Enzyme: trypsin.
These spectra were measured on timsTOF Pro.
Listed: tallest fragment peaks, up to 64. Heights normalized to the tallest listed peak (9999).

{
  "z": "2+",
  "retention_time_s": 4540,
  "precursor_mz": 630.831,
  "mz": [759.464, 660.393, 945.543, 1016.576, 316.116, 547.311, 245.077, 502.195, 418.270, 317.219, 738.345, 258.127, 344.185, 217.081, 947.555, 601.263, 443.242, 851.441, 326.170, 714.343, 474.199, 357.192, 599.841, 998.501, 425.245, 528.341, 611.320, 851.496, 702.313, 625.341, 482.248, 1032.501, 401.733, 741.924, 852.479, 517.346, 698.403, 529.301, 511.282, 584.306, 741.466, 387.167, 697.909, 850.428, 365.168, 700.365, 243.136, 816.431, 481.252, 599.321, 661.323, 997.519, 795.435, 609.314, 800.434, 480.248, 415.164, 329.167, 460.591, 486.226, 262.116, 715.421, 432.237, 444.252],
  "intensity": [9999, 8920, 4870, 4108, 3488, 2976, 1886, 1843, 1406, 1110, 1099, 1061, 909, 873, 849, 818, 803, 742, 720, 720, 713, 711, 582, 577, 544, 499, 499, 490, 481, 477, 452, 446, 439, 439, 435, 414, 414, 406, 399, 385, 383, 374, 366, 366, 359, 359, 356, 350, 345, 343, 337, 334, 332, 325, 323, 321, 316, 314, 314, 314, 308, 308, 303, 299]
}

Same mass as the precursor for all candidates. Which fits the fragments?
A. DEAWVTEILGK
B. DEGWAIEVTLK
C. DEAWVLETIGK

Pick C, DEAWVLETIGK. Matched b and y ions by option: 10 for A, 2 for B and 12 for C.

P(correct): 0.99
Fragment assignments: 317.219 = y3 | 418.270 = y4 | 547.311 = y5 | 660.393 = y6 | 759.464 = y7 | 945.543 = y8 | 1016.576 = y9 | 245.077 = b2 | 316.116 = b3 | 502.195 = b4 | 601.263 = b5 | 714.343 = b6 | 529.301 = y5-H2O | 217.081 = a2 | 474.199 = a4 | 243.136 = internal LE | 258.127 = internal AW | 326.170 = internal LET-H2O | 344.185 = internal LET | 357.192 = internal AWV | 387.167 = internal EAW